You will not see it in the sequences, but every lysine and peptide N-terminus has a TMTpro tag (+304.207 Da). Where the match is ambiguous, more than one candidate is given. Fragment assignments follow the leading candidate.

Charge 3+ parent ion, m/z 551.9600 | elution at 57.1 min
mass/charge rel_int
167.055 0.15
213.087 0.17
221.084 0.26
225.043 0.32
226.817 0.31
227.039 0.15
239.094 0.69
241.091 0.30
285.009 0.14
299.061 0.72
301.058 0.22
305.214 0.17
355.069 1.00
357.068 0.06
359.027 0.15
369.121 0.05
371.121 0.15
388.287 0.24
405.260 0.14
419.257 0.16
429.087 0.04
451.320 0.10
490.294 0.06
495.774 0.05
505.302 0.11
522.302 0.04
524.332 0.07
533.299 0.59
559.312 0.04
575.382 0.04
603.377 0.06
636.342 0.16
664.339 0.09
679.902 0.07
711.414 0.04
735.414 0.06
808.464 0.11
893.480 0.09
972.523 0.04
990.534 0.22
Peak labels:
y4 522.302
y5 +N 636.342
y6 +V 735.414
y8 +GT 893.480
y9 +P 990.534
y9++ 495.774
b1 +N 419.257
b2 +N 533.299
b3 +M 664.339
y9-H2O 972.523
a2 505.302
intact tag 305.214
Leading candidate: NNMPGTVNYALR [0.99]
Modified residues: only the fixed ones
Calculated monoisotopic mass: 1652.8629 Da
Bond coverage: 7 of 11
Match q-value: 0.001
From protein: Uncharacterized protein (Bd0075, Q6MRK3)
Location: 625-636
Taxon: Bdellovibrio bacteriovorus

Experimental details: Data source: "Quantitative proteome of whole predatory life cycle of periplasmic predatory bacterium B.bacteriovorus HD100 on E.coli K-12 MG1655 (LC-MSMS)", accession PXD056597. The sample was prepared from Bdellovibrio bacteriovorus HD100. The sample: strain: HD100 and K-12 MG1655; material: cell pellet; genotype: wild type; medium: Ca/HEPES buffer. Proteolysis: trypsin. The spectra were recorded on Orbitrap Fusion Lumos.